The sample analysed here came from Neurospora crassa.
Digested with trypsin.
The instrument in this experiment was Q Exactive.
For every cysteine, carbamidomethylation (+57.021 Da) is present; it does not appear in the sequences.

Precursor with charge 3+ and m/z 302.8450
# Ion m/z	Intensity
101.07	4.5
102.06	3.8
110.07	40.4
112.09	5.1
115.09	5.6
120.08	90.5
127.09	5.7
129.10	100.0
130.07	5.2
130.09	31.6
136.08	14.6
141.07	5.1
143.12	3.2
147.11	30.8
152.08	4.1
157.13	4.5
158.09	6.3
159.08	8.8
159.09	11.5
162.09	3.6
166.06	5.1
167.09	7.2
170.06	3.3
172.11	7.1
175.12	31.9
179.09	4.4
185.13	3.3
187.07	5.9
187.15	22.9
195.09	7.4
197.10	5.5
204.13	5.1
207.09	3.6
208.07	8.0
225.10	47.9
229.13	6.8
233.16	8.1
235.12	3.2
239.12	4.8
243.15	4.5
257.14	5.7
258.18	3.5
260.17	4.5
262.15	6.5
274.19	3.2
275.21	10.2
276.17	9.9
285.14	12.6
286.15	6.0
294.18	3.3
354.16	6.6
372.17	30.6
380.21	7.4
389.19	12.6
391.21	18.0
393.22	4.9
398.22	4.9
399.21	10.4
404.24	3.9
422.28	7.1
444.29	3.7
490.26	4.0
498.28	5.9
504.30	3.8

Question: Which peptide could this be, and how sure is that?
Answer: SHFIFKK, probability 98%

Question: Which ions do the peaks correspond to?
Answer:
129.10,y1-H2O
120.08,immonium F
225.10,b2
110.07,immonium H
130.09,y1-NH3
147.11,y1
372.17,b3
285.14,internal-HF
275.21,y2
276.17,internal-FK
422.28,y3
354.16,b3-H2O
257.14,internal-HF-CO
197.10,a2
398.22,internal-HFI
207.09,b2-H2O
258.18,y2-NH3

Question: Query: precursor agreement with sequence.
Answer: A theoretical m/z of 302.8447 puts the error at +0.9 ppm.